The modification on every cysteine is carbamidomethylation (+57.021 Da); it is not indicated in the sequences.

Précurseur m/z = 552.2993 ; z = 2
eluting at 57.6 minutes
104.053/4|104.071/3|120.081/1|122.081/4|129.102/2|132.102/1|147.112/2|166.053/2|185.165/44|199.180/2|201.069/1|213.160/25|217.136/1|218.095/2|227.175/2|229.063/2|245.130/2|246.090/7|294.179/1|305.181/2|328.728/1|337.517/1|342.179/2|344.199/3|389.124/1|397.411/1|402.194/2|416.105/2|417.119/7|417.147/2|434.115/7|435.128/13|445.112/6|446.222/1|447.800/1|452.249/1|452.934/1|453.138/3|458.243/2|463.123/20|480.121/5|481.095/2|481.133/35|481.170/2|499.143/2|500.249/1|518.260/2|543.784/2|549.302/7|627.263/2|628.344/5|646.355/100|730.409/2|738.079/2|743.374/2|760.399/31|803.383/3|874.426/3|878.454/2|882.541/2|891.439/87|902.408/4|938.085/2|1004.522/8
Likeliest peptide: VIMNPPFGTK
Reliability: 0.99
Molecular formula: C51H82N12O13S
Calculated monoisotopic mass: 1102.5845 Da
Share of listed intensity explained: 68%
Protein match: rRNA N(6)-adenosine-methyltransferase METTL5 (METTL5, Q9NRN9)
Position in protein: 123-132
Taxon: Homo sapiens
Peak assignments:
104.053 imm. M
120.081 imm. F
129.102 y1-H2O
147.112 y1
185.165 a2
213.160 b2
217.136 IM-CO internal
218.095 MN-CO internal
245.130 IM internal
246.090 MN internal
305.181 y3
342.179 PPF internal
344.199 b3
446.222 y8^2
452.249 y4
458.243 b4
500.249 PPFGT internal
543.784 prec-NH3^2
549.302 y5
628.344 y6-H2O
646.355 y6
743.374 y7-NH3
760.399 y7
891.439 y8
1004.522 y9

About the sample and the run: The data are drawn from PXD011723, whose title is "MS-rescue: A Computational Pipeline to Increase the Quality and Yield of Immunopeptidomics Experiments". The sample derives from Homo sapiens. Conditions of this sample: strain: Jurkat; material: cells; health: T-cell acute lymphoblastic leukemia; treatment: lysis with sodium deoxycholate; dose: 0.25% (w/v); extract: HLA class I immunoprecipitation (W6/32); fraction: pooled odd fractions. No protease was added before measurement. Instrument used: Orbitrap Fusion Lumos.